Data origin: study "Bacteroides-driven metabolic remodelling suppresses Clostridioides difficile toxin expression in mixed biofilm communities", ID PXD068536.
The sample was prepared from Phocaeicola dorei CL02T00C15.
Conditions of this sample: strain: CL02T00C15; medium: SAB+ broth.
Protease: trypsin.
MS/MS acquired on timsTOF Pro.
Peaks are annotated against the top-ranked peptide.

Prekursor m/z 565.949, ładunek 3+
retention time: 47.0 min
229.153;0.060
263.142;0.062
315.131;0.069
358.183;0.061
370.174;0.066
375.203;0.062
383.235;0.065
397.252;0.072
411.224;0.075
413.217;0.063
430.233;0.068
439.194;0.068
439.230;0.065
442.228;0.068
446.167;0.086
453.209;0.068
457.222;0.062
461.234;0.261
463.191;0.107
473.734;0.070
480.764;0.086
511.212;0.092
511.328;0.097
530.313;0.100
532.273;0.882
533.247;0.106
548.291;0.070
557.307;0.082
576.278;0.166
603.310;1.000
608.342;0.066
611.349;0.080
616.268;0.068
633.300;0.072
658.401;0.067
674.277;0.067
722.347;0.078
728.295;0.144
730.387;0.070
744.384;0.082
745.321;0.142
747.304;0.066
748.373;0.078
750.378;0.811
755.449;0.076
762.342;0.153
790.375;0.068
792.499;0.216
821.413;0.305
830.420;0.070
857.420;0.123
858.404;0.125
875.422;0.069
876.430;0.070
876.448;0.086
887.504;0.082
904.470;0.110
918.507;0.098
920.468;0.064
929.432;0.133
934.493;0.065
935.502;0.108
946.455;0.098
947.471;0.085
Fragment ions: 315.131 = internal AAGD, 446.167 = b4-NH3, 461.234 = y5, 463.191 = b4, 532.273 = y6, 576.278 = b5, 603.310 = y7, 616.268 = b6-NH3, 633.300 = b6, 745.321 = b7-NH3, 750.378 = y8, 762.342 = b7, 821.413 = y9, 857.420 = b8-H2O, 858.404 = b8-NH3, 875.422 = b8, 876.430 = b8 isotope, 929.432 = b9-NH3, 934.493 = y10, 946.455 = b9
What it could be: {"AYNNLGELAFAAGDAAK": 0.99}
Modified residues: none | Formula: C75H114N20O25 | Theoretical neutral mass: 1694.8264 Da | Matched intensity: 58% | Measured neutral mass: 1694.825 Da